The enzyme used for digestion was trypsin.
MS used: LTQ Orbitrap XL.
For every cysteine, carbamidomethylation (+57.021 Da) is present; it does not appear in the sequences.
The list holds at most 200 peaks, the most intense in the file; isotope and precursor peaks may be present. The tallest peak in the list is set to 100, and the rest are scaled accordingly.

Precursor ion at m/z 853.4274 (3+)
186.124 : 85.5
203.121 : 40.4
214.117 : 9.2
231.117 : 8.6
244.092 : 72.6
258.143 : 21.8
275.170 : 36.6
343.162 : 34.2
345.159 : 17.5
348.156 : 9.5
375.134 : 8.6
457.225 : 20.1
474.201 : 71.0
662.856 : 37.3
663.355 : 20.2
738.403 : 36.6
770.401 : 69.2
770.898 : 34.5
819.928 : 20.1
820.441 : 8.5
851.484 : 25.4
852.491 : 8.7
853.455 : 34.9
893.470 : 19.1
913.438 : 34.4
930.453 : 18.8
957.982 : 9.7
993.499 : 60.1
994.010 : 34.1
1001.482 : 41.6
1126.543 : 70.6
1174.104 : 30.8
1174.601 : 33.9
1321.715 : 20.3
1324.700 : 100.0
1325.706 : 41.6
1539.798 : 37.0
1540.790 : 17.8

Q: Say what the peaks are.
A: y2 (275.170), y8 (930.453), y9 (1001.482), y12 (1324.700), y12²⁺ (662.856), y15 (1539.798), y15²⁺ (770.401), y16²⁺ (819.928), y17²⁺ (893.470), y18²⁺ (957.982), y19²⁺ (993.499), b2 (231.117), b3 (345.159), b4 (474.201), y2-NH3 (258.143), a2 (203.121), NE internal (244.092), NEV internal (343.162), AEF internal (348.156), MNE internal (375.134), y12²⁺+i (663.355), y15²⁺+i (770.898), y12+i (1325.706), y15+i (1540.790)

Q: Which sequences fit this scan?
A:
- VMNEVAEFVGGTPLLAHNAAFDQK, probability 99%
Looks chimeric with: NVPARSDLSADINENLIVELYSK, charge 3, m/z 854.12; its peaks: b2 (214.117), y6 (738.403), y7 (851.484), b8 (853.455), b11 (1126.543)